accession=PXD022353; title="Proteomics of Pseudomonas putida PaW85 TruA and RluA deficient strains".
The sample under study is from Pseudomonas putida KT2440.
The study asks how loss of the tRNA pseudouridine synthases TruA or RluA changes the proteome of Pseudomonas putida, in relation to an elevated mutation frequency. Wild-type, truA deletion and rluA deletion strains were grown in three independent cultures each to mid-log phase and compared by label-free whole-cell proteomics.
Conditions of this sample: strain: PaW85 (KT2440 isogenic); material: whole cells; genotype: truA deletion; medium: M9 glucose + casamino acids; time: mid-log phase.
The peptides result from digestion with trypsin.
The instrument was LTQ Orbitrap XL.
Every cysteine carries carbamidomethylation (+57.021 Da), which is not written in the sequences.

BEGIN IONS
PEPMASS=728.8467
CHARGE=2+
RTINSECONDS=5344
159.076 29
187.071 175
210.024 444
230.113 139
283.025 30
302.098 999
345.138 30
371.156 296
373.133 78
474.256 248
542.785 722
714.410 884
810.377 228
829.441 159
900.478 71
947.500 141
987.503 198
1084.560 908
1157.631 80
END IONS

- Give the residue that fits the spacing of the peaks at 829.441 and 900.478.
  Delta = 71.037; match: alanine (A) (residue mass 71.037).

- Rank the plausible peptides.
  ADDAPSADPEVTIR
Conf.: very strong
Next best: nothing close

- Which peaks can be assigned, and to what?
  302.098 is b3 | 1084.560 is y10 | 714.410 is y6 | 542.785 is y10(2+) | 371.156 is int(DAPS) | 987.503 is y9 | 187.071 is b2 | 829.441 is y7 | 373.133 is b4 | 900.478 is y8 | 345.138 is a4 | 159.076 is a2

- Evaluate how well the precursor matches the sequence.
  The calculated value is m/z 728.8494, and the resulting error is -3.6 ppm.